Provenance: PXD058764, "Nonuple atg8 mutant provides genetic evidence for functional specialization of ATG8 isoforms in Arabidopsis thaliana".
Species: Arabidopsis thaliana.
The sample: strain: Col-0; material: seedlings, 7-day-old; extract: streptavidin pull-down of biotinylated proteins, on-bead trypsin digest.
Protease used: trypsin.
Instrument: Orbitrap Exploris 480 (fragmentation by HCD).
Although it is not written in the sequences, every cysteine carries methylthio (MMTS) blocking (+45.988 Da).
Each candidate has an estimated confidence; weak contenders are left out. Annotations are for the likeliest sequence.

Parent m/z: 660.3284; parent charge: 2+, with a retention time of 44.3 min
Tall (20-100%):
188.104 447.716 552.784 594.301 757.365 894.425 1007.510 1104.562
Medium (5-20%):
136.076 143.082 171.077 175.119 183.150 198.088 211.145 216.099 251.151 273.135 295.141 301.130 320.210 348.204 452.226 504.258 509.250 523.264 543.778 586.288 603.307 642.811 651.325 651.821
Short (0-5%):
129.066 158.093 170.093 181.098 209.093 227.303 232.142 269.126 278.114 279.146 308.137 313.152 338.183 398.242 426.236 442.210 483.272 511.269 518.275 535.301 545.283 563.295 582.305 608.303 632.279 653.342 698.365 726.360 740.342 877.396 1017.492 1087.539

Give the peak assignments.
[(175.119, "y1 +R"), (232.142, "y2 +G"), (452.226, "y4 +GY"), (523.264, "y5 +A"), (594.301, "y6 +A"), (757.365, "y7 +Y"), (894.425, "y8 +H"), (447.716, "y8^2"), (1007.510, "y9 +L"), (504.258, "y9^2"), (1104.562, "y10 +P"), (552.784, "y10^2"), (603.307, "y11^2 +T"), (216.099, "b2 +NT"), (313.152, "b3 +P"), (426.236, "b4 +L"), (563.295, "b5 +H"), (726.360, "b6 +Y"), (158.093, "y1-NH3"), (740.342, "y7-NH3"), (877.396, "y8-NH3"), (1087.539, "y10-NH3"), (198.088, "b2-H2O"), (295.141, "b3-H2O"), (545.283, "b5-H2O"), (188.104, "a2"), (398.242, "a4"), (535.301, "a5"), (698.365, "a6"), (651.325, "precursor-H2O^2"), (651.821, "precursor-NH3^2"), (129.066, "int AG"), (143.082, "int AA"), (183.150, "int PL-CO"), (211.145, "int PL"), (251.151, "int LH"), (273.135, "int HY-CO"), (278.114, "int GYG"), (301.130, "int HY"), (348.204, "int PLH"), (511.269, "int PLHY"), (582.305, "int PLHYA"), (653.342, "int PLHYAA"), (136.076, "Y immonium")]

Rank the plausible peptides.
NTPLHYAAGYGR - firm, 99%

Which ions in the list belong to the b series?
b2, b3, b4, b5 and b6.

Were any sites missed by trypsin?
No missed sites.

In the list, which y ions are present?
y1, y2, y4, y5, y6, y7, y8, y9, y10 and y11.

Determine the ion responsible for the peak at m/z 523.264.
m/z 523.264 = y5; the last 5 residues (AGYGR), charge 1+.